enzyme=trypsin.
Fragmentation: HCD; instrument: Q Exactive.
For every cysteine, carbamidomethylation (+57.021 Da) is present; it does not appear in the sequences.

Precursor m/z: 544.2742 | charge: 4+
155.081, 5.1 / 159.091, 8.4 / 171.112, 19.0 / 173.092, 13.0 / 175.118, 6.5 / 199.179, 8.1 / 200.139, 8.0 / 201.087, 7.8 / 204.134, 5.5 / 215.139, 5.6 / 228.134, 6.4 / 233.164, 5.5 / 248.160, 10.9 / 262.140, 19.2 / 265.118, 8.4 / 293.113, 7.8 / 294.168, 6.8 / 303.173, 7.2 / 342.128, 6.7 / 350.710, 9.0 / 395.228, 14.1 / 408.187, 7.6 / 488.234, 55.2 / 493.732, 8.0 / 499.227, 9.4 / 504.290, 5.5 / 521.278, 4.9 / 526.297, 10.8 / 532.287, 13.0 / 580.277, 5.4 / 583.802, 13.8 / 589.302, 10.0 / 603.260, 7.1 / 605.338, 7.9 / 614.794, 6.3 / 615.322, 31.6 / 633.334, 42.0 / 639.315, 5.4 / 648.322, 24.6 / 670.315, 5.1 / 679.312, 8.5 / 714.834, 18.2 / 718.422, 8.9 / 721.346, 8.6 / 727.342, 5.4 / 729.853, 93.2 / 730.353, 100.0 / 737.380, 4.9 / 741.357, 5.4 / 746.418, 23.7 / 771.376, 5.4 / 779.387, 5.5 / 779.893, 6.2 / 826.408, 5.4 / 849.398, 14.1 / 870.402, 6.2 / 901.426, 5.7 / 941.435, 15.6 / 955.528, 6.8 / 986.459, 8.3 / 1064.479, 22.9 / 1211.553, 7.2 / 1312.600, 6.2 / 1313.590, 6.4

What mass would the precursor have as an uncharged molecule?
2173.068 Da; that is (m/z − 1.00728) times 4.

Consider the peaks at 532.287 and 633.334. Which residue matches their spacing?
Difference 101.047, in line with threonine (T) (residue mass 101.048).

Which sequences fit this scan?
{"VREFTLAEIEHFVDPEDK": "confident"}

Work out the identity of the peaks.
m/z 262.14: y2+
m/z 342.13: internal DPE
m/z 488.23: y4+
m/z 493.73: y8++
m/z 499.23: internal HFVD
m/z 504.29: a4+
m/z 532.29: b4+
m/z 603.26: y5+
m/z 605.34: a5+
m/z 614.79: y10++
m/z 615.32: b5-H2O+
m/z 633.33: b5+
m/z 670.32: y11-H2O++
m/z 679.31: y11++
m/z 714.83: y12++
m/z 718.42: a6+
m/z 746.42: b6+
m/z 771.38: y13++
m/z 849.40: y7+
m/z 986.46: y8+
m/z 1211.55: y10-NH3+

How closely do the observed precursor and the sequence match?
m/z calculated: 544.2746. Resulting error: -0.7 ppm.

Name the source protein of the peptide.
glycine--tRNA ligase (LOC104229619, A0A1U7WKT7, Nicotiana sylvestris), residues 237 to 254 (other genes whose proteins hold it: 1).